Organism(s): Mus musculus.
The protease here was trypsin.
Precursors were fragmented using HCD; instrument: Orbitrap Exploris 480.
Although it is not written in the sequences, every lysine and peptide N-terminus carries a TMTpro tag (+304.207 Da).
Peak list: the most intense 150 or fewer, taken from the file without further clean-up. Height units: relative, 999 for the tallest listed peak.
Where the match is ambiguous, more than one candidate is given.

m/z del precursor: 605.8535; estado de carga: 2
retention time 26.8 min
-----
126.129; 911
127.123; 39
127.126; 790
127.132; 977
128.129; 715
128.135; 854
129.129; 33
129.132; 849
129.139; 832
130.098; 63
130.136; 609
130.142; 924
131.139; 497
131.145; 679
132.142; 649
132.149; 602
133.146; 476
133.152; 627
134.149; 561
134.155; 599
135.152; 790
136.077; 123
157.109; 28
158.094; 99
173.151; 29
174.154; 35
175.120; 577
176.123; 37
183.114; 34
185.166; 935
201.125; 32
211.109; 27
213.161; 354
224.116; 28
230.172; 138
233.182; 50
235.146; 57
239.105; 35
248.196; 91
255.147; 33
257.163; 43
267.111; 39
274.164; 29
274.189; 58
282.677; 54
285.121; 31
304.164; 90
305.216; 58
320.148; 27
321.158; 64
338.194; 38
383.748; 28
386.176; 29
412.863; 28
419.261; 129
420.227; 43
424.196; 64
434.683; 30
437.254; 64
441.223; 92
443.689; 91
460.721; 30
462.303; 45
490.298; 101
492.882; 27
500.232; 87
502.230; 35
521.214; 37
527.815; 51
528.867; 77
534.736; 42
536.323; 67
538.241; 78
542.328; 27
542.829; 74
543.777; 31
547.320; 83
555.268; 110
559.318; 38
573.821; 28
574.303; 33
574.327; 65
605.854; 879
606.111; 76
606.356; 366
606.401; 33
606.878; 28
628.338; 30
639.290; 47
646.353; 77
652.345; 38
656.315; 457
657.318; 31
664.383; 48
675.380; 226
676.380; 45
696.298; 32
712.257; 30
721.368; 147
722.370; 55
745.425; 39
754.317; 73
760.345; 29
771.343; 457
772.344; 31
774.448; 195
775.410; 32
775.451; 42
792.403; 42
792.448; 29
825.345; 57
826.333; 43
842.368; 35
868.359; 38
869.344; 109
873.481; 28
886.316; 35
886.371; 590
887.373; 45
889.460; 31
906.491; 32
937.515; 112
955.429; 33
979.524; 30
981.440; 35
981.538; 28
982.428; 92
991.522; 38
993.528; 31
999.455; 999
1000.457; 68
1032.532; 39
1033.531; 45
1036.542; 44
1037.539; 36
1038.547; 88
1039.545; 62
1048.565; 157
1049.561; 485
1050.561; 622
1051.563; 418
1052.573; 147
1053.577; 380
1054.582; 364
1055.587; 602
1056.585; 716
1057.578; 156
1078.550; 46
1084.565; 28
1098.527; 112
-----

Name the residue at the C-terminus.
R, that is, arginine.

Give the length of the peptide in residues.
It contains 7 residues.

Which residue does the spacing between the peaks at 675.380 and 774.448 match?
The observed gap, 99.068, agrees with the residue mass of valine (V), 99.068.

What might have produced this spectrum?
{"NQQVYVR": "almost certain, 99%"}

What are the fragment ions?
127.132 tag reporter
130.142 tag reporter
126.129 tag reporter
605.854 parent++
128.135 tag reporter
129.132 tag reporter
129.139 tag reporter
127.126 tag reporter
135.152 tag reporter
128.129 tag reporter
131.145 tag reporter
132.142 tag reporter
133.152 tag reporter
130.136 tag reporter
132.149 tag reporter
134.155 tag reporter
175.120 y1
134.149 tag reporter
131.139 tag reporter
133.146 tag reporter
606.356 parent++ 13C
675.380 b3
774.448 b4
419.261 b1
136.077 immonium Y
937.515 b5
158.094 y1-NH3
547.320 b2
536.323 y4
437.254 y3
305.216 tag ion
274.189 y2
664.383 y5
676.380 b3 13C
257.163 y2-NH3
420.227 y3-NH3
775.451 b4 13C
127.123 tag reporter
176.123 y1 13C
129.129 tag reporter
775.410 y6-NH3
792.448 y6
157.109 y1-H2O

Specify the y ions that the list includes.
y1, y2, y3, y4, y5 and y6.

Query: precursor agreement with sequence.
The m/z should be 605.8468 in theory, so the error is +11.0 ppm.

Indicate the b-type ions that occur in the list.
b1, b2, b3, b4 and b5.